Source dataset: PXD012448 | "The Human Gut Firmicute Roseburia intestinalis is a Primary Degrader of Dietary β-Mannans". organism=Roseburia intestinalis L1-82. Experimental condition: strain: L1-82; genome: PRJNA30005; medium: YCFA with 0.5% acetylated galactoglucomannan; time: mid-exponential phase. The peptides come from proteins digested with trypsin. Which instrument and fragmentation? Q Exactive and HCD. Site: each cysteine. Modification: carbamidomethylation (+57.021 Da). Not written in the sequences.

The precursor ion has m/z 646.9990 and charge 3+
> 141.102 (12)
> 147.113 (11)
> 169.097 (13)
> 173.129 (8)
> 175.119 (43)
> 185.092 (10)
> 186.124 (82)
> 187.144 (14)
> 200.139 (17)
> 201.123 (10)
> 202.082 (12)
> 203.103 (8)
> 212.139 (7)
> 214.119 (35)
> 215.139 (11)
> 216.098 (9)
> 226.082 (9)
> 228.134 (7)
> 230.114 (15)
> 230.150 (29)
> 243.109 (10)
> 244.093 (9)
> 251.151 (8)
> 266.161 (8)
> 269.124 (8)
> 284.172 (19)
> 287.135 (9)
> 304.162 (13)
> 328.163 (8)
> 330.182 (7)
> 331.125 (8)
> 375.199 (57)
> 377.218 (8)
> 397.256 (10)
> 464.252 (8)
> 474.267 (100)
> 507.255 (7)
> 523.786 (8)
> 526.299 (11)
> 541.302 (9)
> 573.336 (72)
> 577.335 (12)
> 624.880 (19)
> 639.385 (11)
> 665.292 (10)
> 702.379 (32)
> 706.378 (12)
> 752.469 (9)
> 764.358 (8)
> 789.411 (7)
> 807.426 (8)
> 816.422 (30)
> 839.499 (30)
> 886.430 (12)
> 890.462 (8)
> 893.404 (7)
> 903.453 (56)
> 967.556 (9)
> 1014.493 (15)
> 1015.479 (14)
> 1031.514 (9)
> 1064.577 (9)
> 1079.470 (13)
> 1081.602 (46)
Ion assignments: y1 +R 175.119, y2 +E 304.162, y3 +A 375.199, y4 +V 474.267, y5 +V 573.336, y6 +E 702.379, y7 +N 816.422, y8 +S 903.453, y9 +Q 1031.514, b2 +TK 230.150, b3 +F 377.218, b4 +S 464.252, b5 +I 577.335, b6 +E 706.378, b7 +T 807.426, y2-NH3 287.135, y8-NH3 886.430, y9-NH3 1014.493, y9-H2O++ 507.255, b2-H2O 212.139, b7-H2O 789.411, b8-H2O 890.462, int(SI-CO) 173.129, int(TT-H2O) 185.092, int(SI) 201.123, int(SN) 202.082, int(TT) 203.103, int(QS) 216.098, int(NE-H2O) 226.082, int(TQ) 230.114, int(NE) 244.093, int(SNE) 331.125
Shortlist:
  TKFSIETTQSNEVVAER [high]
Formula: C82H135N23O31
Calculated mass: 1937.9694 Da
Precursor error: +3.0 ppm
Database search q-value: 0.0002
From protein: Pyrroline-5-carboxylate reductase (proC, C7G757)
Residues: 87-103
Organism: Roseburia intestinalis
Neutral mass: 1937.975 Da